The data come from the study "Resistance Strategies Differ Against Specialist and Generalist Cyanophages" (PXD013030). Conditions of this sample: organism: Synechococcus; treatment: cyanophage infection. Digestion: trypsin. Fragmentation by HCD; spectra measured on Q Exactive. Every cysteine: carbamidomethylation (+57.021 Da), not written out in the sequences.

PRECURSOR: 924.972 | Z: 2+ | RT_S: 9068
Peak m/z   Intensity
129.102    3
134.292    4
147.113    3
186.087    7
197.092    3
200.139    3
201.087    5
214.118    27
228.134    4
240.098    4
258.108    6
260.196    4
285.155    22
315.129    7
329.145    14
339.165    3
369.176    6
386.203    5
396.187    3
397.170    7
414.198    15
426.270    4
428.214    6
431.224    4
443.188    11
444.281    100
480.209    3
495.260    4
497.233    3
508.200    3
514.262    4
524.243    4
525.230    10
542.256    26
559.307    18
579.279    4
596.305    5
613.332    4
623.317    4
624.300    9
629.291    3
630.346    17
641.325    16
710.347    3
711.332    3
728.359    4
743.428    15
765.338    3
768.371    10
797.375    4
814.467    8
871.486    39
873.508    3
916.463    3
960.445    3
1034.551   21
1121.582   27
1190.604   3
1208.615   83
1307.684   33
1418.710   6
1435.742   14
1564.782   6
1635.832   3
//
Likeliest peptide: VNAEQVSSYGALADPSLK (firm)
Molecular formula: C80H129N21O29 | Cleavages seen: 15 of 17 | Observed mass: 1847.929 Da | Residues whose order the peaks leave open: V1-N2, P15-S16
Peaks accounted for: 129.102 (y1-H2O+), 147.113 (y1+), 186.087 (int NA), 197.092 (b2-NH3+), 200.139 (int QV-CO), 201.087 (int AE), 214.118 (b2+), 228.134 (int QV), 240.098 (int EQ-H2O), 258.108 (int EQ), 260.196 (y2+), 285.155 (b3+), 315.129 (int NAE), 329.145 (int AEQ), 386.203 (a4+), 396.187 (b4-H2O+), 397.170 (b4-NH3+), 414.198 (b4+), 426.270 (y4-H2O+), 428.214 (int AEQV), 443.188 (int NAEQ), 444.281 (y4+), 514.262 (a5+), 524.243 (b5-H2O+), 525.230 (b5-NH3+), 542.256 (b5+), 559.307 (y5+), 613.332 (a6+), 623.317 (b6-H2O+), 624.300 (b6-NH3+), 630.346 (y6+), 641.325 (b6+), 710.347 (b7-H2O+), 711.332 (b7-NH3+), 728.359 (b7+), 743.428 (y7+), 797.375 (b8-H2O+), 814.467 (y8+), 871.486 (y9+), 916.463 (prec-NH3++), 960.445 (b9-H2O+), 1034.551 (y10+), 1121.582 (y11+), 1190.604 (y12-H2O+), 1208.615 (y12+), 1307.684 (y13+), 1418.710 (y14-NH3+), 1435.742 (y14+), 1564.782 (y15+), 1635.832 (y16+)